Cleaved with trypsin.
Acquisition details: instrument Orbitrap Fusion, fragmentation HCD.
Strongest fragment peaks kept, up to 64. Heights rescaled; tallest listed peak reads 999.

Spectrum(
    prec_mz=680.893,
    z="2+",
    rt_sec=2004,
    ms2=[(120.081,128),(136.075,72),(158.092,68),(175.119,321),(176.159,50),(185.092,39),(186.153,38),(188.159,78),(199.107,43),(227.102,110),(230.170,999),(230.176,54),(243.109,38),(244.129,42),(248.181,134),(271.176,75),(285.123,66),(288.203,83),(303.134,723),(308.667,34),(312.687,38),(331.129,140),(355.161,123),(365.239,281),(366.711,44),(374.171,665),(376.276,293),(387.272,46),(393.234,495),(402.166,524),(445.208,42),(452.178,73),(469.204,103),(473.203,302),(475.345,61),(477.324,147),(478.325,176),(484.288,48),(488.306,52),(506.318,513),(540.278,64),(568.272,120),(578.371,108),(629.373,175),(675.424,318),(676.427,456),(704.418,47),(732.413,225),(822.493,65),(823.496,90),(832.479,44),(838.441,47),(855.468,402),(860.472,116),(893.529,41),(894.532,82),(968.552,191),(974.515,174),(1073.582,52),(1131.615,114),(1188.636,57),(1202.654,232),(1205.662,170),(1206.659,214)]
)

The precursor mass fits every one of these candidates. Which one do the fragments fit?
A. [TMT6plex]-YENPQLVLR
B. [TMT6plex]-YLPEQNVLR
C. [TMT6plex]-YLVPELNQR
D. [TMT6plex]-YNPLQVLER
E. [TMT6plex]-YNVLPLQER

B
Compare the matched b and y ions: 7 for A, 12 for B, 5 for C, 3 for D and 3 for E.

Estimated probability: 99%
Peaks accounted for: 230.170 [intact tag], 506.318 [b2], 393.234 [b1], 855.468 [y7], 175.119 [y1], 365.239 [a1], 732.413 [b4], 968.552 [y8], 478.325 [a2], 629.373 [y5], 974.515 [b6], 355.161 [internal PEQ], 568.272 [internal PEQNV], 860.472 [b5], 469.204 [internal PEQN], 288.203 [y2], 271.176 [y2-NH3], 136.075 [imm. Y], 158.092 [y1-NH3], 1073.582 [b7], 488.306 [b2-H2O], 484.288 [y4-NH3], 838.441 [y7-NH3], 704.418 [a4], 387.272 [y3], 832.479 [a5]